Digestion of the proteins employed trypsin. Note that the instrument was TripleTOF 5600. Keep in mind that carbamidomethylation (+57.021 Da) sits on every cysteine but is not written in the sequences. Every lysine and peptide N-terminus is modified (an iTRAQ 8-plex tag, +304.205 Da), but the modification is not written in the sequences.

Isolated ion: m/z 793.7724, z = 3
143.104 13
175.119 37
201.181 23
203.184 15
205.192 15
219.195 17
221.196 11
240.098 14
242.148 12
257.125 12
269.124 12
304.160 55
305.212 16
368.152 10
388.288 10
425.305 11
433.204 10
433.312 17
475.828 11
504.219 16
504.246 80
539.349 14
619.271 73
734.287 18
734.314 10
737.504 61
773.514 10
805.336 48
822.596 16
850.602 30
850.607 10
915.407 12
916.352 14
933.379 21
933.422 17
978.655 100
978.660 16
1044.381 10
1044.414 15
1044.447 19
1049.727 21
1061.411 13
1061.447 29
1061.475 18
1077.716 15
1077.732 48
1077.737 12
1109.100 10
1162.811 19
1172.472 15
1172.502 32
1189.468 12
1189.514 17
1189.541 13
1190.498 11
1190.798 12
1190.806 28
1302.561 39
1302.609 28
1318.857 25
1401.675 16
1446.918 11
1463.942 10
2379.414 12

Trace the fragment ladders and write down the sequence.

The precursor m/z of 793.7724 at charge 3+ translates to a neutral mass of 2378.295 Da.

y series (read from the C-terminus; start 19.018, water plus a proton):
y1 175.119: +156.101 = R
y2 304.160: +129.041 = E
y3 433.204: +129.044 = E
y4 504.246: +71.042 = A
y5 619.271: +115.025 = D
y6 734.287: +115.016 = D
y7 805.336: +71.049 = A
y8 933.379: +128.043 = Q
y9 1061.447: +128.068 = Q
y10 1189.514: +128.067 = Q
y11 1302.609: +113.095 = L/I
y12 1401.675: +99.066 = V
From the final y ion to the full peptide (MH+): 977.63 = a gap (residues unknown)

The b-ion series, read from the N-terminus, with a start of 1.007 (one proton):
b1 737.504: +736.497 = K(+304.21) with the terminal +304.21
b2 850.602: +113.098 = L/I
b3 978.655: +128.053 = Q
b4 1077.732: +99.077 = V
b5 1190.806: +113.074 = L/I
b6 1318.857: +128.051 = Q
b7 1446.918: +128.061 = Q

The peptide in the match is KIQVLQQQADDAEER, at 2378.302 Da by calculation. The ladders do not distinguish L from I.

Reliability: 0.99
What each peak is:
- 175.12: y1
- 304.16: y2
- 433.20: y3
- 504.25: y4
- 619.27: y5
- 734.29: y6
- 805.34: y7
- 933.38: y8
- 1061.45: y9
- 1189.51: y10
- 1302.61: y11
- 1401.68: y12
- 737.50: b1
- 850.60: b2
- 978.66: b3
- 1077.73: b4
- 1190.81: b5
- 1318.86: b6
- 1446.92: b7
- 916.35: y8-NH3
- 1044.41: y9-NH3
- 1172.47: y10-NH3
- 822.60: a2
- 1049.73: a4
- 1162.81: a5
- 242.15: int. IQ
- 257.13: int. QQ
- 305.21: tag ion